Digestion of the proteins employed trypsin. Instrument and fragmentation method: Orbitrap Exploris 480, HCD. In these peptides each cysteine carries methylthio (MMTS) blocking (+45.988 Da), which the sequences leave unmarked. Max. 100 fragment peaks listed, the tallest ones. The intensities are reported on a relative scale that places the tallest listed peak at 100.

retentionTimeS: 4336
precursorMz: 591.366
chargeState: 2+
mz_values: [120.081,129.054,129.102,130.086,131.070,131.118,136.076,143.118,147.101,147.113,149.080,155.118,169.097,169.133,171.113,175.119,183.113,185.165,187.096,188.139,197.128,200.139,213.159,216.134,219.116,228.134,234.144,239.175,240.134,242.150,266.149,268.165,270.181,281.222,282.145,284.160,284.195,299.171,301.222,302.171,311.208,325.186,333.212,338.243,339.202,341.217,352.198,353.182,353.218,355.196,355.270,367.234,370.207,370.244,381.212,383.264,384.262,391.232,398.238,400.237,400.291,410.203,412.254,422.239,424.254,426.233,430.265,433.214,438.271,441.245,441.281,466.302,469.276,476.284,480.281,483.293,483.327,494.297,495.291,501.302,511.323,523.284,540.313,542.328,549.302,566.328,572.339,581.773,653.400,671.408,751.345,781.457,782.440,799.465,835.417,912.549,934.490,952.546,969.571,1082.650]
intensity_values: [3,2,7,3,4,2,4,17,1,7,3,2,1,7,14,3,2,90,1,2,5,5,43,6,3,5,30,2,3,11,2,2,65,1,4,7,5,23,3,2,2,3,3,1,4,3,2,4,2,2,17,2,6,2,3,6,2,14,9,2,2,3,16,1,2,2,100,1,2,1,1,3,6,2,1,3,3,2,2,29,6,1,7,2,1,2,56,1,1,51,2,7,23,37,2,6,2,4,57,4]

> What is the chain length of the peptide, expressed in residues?
It contains 12 residues.

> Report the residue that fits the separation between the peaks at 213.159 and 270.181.
A gap of 57.022 fits glycine (G), residue mass 57.021.

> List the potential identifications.
VLGLQVAAPVSK
Match confidence: 99%

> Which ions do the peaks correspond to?
y1 = 147.113; y2 = 234.144; y3 = 333.212; y4 = 430.265; y5 = 501.302; y6 = 572.339; y7 = 671.408; y8 = 799.465; y8(2+) = 400.237; y9 = 912.549; y10 = 969.571; y11 = 1082.650; b2 = 213.159; b3 = 270.181; b4 = 383.264; b5 = 511.323; y1-18 = 129.102; y1-17 = 130.086; y2-18 = 216.134; y4-18 = 412.254; y5-18 = 483.293; y7-18 = 653.400; y8-18 = 781.457; y8-17 = 782.440; y8-18(2+) = 391.232; y10-17 = 952.546; y10-18(2+) = 476.284; b5-17 = 494.297; a2 = 185.165; a4 = 355.270; a5 = 483.327; int(LG-28) = 143.118; int(AP) = 169.097; int(PV-28) = 169.133; int(LG) = 171.113; int(PV) = 197.128; int(QV-28) = 200.139; int(QV) = 228.134; int(AAP) = 240.134; int(LQ) = 242.150; int(PVS-18) = 266.149; int(APV) = 268.165; int(PVS) = 284.160; int(LGL) = 284.195; int(GLQ) = 299.171; int(VAAP) = 339.202; int(LQV) = 341.217; int(APVS) = 355.196; int(QVAA) = 370.207; int(GLQV) = 398.238

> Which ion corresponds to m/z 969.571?
The signal at m/z 969.571 corresponds to y10, namely the last 10 residues (GLQVAAPVSK), charge 1+.

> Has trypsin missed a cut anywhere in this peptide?
Missed sites: 0.

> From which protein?
glycerate dehydrogenase (AXG93_3384s1960, A0A176WGK2), residues 451 to 462.

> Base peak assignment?
The ion y4 gives the peak at m/z 430.265; it corresponds to the last 4 residues (PVSK), charge 1+.